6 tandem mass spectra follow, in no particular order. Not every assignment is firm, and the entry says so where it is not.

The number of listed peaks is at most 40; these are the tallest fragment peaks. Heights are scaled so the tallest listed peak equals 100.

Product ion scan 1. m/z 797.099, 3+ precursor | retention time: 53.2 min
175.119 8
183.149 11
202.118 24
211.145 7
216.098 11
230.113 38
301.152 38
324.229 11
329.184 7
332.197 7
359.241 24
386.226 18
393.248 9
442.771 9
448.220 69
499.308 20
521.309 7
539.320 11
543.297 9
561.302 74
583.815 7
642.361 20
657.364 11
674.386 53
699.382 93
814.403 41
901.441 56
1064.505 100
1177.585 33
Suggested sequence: (+57.02)-TAAFLLPILSQIYSDGPGEALR [70%]; or something else [30%]
Precursor neutral mass: 2388.275 Da
Identified fragments: y1 175.119; y3 359.241; y6 642.361; y7 699.382; y8 814.403; y9 901.441; y10 1064.505; y11 1177.585; b2 230.113; b3 301.152; b4 448.220; b5 561.302; b6 674.386; b5-18 543.297; a2 202.118; int. LP-28 183.149; int. LP 211.145; int. SQ 216.098; int. LLP 324.229; int. LSQ 329.184; int. AFL 332.197; int. PILSQ 539.320

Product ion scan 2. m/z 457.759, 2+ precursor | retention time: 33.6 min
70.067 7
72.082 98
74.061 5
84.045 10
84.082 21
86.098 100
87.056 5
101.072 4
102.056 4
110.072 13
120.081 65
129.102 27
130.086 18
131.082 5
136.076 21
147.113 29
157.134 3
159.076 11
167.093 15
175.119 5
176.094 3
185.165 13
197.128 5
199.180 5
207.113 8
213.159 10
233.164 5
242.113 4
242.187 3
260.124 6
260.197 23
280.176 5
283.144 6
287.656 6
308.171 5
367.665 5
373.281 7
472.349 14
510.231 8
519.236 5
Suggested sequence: unassigned
Precursor neutral mass: 913.503 Da

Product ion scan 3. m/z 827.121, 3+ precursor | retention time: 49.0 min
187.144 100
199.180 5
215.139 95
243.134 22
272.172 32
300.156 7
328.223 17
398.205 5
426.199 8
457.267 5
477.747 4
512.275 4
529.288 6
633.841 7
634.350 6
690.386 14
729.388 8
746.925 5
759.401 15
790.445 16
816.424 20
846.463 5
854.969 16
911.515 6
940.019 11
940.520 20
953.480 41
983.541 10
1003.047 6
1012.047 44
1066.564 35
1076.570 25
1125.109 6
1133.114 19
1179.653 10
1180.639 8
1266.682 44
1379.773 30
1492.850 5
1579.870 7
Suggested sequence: TLLEGSGLESIISIIHSSLAE(+57.02)PR [60%]; or TLLEGSGLESIISIIH(+57.02)SSLAEPR [10%]; or something else [30%]
Localization is not certain.
Precursor neutral mass: 2478.341 Da
Identified fragments under the best match: y2 272.172; y6 729.388; y7 816.424; y8 953.480; y9 1066.564; y10 1179.653; y11 1266.682; y11(2+) 633.841; y12 1379.773; y12(2+) 690.386; y13 1492.850; y13(2+) 746.925; y14 1579.870; y14(2+) 790.445; y15(2+) 854.969; y16(2+) 911.515; y17(2+) 940.019; y18(2+) 983.541; y19(2+) 1012.047; y20(2+) 1076.570; y21(2+) 1133.114; b2 215.139; b3 328.223; b4 457.267; y15-17(2+) 846.463; y19-18(2+) 1003.047; y22-18(2+) 1180.639; a2 187.144; int. LE 243.134; int. LEG 300.156; y17(2+)+i 940.520

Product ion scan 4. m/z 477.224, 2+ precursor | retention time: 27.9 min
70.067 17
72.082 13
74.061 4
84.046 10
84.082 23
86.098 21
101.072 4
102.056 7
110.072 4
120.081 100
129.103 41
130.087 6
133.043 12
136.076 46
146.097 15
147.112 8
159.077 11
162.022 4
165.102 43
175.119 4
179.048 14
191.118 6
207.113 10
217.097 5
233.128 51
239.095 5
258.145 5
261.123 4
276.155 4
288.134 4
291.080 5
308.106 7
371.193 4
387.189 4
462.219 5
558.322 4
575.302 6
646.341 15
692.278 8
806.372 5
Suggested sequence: FC(+57.02)ALE(+57.02)EK [75%]; or something else [25%]
Precursor neutral mass: 952.433 Da
Identified fragments: y1 147.112; y2 276.155; y3 462.219; y4 575.302; y5 646.341; y6 806.372; b2 308.106; y1-18 129.103; y1-17 130.087; y2-18 258.145; int. ALE(+57.02) 371.193; immonium E-18 84.046; immonium K-17 84.082; immonium L/I 86.098; immonium E 102.056; immonium F 120.081; immonium C(cam) 133.043

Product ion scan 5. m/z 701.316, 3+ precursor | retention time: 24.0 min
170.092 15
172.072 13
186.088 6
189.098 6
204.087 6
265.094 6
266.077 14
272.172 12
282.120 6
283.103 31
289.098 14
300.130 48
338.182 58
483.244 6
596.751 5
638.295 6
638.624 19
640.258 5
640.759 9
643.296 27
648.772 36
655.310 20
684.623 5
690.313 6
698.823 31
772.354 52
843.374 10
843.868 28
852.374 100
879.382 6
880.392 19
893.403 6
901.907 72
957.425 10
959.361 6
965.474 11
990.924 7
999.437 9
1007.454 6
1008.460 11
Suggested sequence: NGQVC(+57.02)FSTQDH(+57.02)KPC(+57.02)NPR [50%]; or NGQVC(+57.02)FSTQDHK(+57.02)PC(+57.02)NPR [25%]; or something else [25%]
Localization is not certain.
Precursor neutral mass: 2100.926 Da
Identified fragments under the best match: y2 272.172; y5 643.296; y7 965.474; y7(2+) 483.244; y10(2+) 655.310; y11(2+) 698.823; y12(2+) 772.354; y13(2+) 852.374; y14(2+) 901.907; b2 172.072; b3 300.130; y11-17(2+) 690.313; y13-18(2+) 843.374; y15-17(2+) 957.425; b3-18 282.120; b3-17 283.103; int. GQ 186.088

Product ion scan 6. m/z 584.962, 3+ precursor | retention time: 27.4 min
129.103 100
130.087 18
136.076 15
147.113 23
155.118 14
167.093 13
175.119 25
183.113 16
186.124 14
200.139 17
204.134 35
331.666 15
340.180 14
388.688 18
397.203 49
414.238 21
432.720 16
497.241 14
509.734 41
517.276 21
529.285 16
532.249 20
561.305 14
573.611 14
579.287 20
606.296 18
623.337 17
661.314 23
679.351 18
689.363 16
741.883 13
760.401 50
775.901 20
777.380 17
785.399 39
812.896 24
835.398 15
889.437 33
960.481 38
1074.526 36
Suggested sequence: KAVDQHNAEAQD(-18.01)IFGK [85%]; or something else [15%]
Chemical formula: C76H117N23O25
Organism: Homo sapiens
Precursor neutral mass: 1751.864 Da
Identified fragments: y1 147.113; y2 204.134; y5 561.305; y6 689.363; y7 760.401; y8 889.437; y9 960.481; y10 1074.526; y11(2+) 606.296; y14(2+) 777.380; y15(2+) 812.896; b2 200.139; b4 414.238; b6 679.351; b6(2+) 340.180; b7(2+) 397.203; b8(2+) 432.720; b9(2+) 497.241; y1-18 129.103; y1-17 130.087; y2-18 186.124; y12-18(2+) 661.314; b2-17 183.113; b6-17(2+) 331.666; b7-17(2+) 388.688; prec-17(3+) 579.287

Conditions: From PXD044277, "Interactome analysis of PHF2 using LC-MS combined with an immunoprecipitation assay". Taxonomy: Homo sapiens. Recorded for this sample: strain: HepG2; material: cells; genotype: overexpression of Flag/SBP-tagged PHF2; extract: anti-Flag affinity pull-down; treatment: bait: Flag/SBP-PHF2. The digest was prepared with trypsin. Which instrument and fragmentation? Q Exactive and HCD.